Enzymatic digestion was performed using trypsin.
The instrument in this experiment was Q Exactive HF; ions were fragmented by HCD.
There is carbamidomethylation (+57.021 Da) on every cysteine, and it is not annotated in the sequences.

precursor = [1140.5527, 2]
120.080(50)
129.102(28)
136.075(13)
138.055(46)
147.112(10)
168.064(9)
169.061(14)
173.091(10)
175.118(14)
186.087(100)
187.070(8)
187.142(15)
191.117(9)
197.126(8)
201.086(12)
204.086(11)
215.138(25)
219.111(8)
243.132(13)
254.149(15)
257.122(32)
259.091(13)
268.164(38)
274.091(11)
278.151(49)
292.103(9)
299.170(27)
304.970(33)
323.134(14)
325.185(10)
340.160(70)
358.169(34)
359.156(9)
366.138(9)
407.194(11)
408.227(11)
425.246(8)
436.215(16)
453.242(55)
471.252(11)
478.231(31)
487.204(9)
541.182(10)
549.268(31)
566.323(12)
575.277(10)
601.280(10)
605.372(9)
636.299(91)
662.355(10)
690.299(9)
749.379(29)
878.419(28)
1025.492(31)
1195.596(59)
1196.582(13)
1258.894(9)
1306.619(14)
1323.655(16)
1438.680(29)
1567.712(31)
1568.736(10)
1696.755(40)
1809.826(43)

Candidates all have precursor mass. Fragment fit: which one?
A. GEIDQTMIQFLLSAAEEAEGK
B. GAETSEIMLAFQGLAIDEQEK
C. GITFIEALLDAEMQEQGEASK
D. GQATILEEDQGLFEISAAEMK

(D)
Matched b and y ions per candidate: 2 for A, 2 for B, 1 for C and 19 for D.

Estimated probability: 99%
Fragment assignments: {"120.08": "F immonium", "129.10": "y(1)-H2O", "147.11": "y(1)", "169.06": "b(2)-NH3", "173.09": "int AT", "186.09": "b(2)", "187.14": "int TI-CO", "197.13": "int TI-H2O", "201.09": "int AE", "215.14": "int TI", "243.13": "int LE", "257.12": "b(3)", "259.09": "int EE", "278.15": "y(2)", "299.17": "int QGL", "340.16": "b(4)-H2O", "358.17": "b(4)", "359.16": "int SAAE", "407.19": "y(3)", "453.24": "b(5)-H2O", "471.25": "b(5)", "478.23": "y(4)", "487.20": "int LEED", "549.27": "y(5)", "566.32": "b(6)-H2O", "636.30": "y(6)", "749.38": "y(7)", "878.42": "y(8)", "1025.49": "y(9)", "1195.60": "y(11)", "1306.62": "y(12)-NH3", "1323.66": "y(12)", "1438.68": "y(13)", "1567.71": "y(14)", "1696.76": "y(15)", "1809.83": "y(16)"}